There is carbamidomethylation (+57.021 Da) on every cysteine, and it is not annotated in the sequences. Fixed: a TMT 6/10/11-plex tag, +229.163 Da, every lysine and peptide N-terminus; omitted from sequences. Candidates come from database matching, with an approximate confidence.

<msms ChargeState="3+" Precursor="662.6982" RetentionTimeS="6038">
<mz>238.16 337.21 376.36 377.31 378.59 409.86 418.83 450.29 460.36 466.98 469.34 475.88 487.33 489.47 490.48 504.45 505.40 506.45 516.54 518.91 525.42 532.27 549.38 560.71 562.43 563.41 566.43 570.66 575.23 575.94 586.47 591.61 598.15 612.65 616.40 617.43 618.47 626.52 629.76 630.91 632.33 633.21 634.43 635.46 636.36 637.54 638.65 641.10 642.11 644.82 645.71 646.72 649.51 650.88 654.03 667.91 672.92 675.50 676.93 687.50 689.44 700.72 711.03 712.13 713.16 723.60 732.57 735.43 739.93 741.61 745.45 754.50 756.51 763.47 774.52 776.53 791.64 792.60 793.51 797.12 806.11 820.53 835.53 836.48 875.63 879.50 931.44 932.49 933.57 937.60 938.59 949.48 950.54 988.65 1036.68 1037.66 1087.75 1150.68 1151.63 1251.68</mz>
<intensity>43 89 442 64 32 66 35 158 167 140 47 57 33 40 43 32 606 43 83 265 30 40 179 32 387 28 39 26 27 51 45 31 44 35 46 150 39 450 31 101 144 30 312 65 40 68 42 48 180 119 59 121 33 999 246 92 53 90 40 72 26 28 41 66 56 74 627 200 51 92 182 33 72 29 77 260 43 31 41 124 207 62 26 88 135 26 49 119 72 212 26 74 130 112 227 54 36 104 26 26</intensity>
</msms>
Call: IGSSLSYVNTTEEK [almost certain]
Formula: C81[13C]8H146N18[15N]2O30
Monoisotopic mass: 1985.0723 Da
Precursor mass error: +0.2 ppm
Source protein: Ubiquitin carboxyl-terminal hydrolase 32 (USP32, Q8NFA0)
Location: 447-460
Taxon: Homo sapiens
Residues the ladder does not order: I1-L5
Peaks accounted for:
376.36  y1
505.40  y2
634.43  y3
735.43  y4
836.48  y5
950.54  y6
525.42  y7^2
687.50  b5
774.52  b6
937.60  b7
1036.68  b8
518.91  b8^2
1150.68  b9
1251.68  b10
626.52  b10^2
676.93  b11^2
806.11  b13^2
616.40  y3-H2O
932.49  y6-H2O
516.54  y7-H2O^2
756.51  b6-H2O
460.36  b7-H2O^2
667.91  b11-H2O^2
732.57  b12-H2O^2
797.12  b13-H2O^2
617.43  y3-NH3 or b10-H2O^2
741.61  b12^2 or y11-H2O^2
377.31  y1 iso1
506.45  y2 iso1
635.46  y3 iso1
938.59  b7 iso1
1037.66  b8 iso1
1151.63  b9 iso1

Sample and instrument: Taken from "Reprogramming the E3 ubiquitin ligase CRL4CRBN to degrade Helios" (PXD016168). Organism(s): Homo sapiens. Experimental condition: run type: fraction series; strain: Jurkat; material: cells; health: T-cell acute lymphoblastic leukemia cell line; time: 4 hours; tmt channels: vehicle (DMSO) x3, ALV1 1 µM, ALV2 1 µM; fraction: 24. Proteins were digested with trypsin. MS2 spectra: CID, acquired on Orbitrap Fusion Lumos. Expect fragment mass errors of up to 0.5 m/z.